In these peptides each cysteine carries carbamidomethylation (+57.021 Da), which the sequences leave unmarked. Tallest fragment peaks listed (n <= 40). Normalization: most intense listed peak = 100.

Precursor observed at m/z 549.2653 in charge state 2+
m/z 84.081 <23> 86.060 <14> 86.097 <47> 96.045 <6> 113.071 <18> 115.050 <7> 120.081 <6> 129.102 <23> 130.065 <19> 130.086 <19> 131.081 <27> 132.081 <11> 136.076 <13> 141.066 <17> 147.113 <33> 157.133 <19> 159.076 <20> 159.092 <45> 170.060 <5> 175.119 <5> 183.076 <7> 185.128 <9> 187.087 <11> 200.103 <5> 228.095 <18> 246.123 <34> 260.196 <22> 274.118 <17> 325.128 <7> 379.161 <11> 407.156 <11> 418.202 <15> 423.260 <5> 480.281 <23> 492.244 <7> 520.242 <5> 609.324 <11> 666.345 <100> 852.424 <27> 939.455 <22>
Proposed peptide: GTSWGEGYIK (99%)
Modifications: none | Chemical formula: C50H72N12O16 | Calculated monoisotopic mass: 1096.5189 Da | Share of listed intensity explained: 77% | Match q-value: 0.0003 | Species: Segatella baroniae | Neutral mass: 1096.516 Da | Order not shown by the fragments: G1-T2
Identified fragments:
m/z 84.081 <23>(immonium K-NH3) 86.060 <14>(unassigned) 86.097 <47>(immonium L/I) 96.045 <6>(unassigned) 113.071 <18>(unassigned) 115.050 <7>(unassigned) 120.081 <6>(unassigned) 129.102 <23>(y1-H2O) 130.065 <19>(unassigned) 130.086 <19>(y1-NH3) 131.081 <27>(a2) 132.081 <11>(unassigned) 136.076 <13>(immonium Y) 141.066 <17>(b2-H2O) 147.113 <33>(y1) 157.133 <19>(unassigned) 159.076 <20>(b2) 159.092 <45>(immonium W) 170.060 <5>(unassigned) 175.119 <5>(unassigned) 183.076 <7>(unassigned) 185.128 <9>(unassigned) 187.087 <11>(unassigned) 200.103 <5>(unassigned) 228.095 <18>(b3-H2O) 246.123 <34>(internal-SW-CO) 260.196 <22>(y2) 274.118 <17>(internal-SW) 325.128 <7>(unassigned) 379.161 <11>(unassigned) 407.156 <11>(internal-GEGY) 418.202 <15>(y7-NH3++) 423.260 <5>(y3) 480.281 <23>(y4) 492.244 <7>(unassigned) 520.242 <5>(unassigned) 609.324 <11>(y5) 666.345 <100>(y6) 852.424 <27>(y7) 939.455 <22>(y8)

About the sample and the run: Organism of origin: Segatella baroniae B14. The sample: strain: B14; material: cells; medium: M2-B. The peptides result from digestion with trypsin. Fragmentation was carried out by HCD, with Q Exactive HF as the instrument.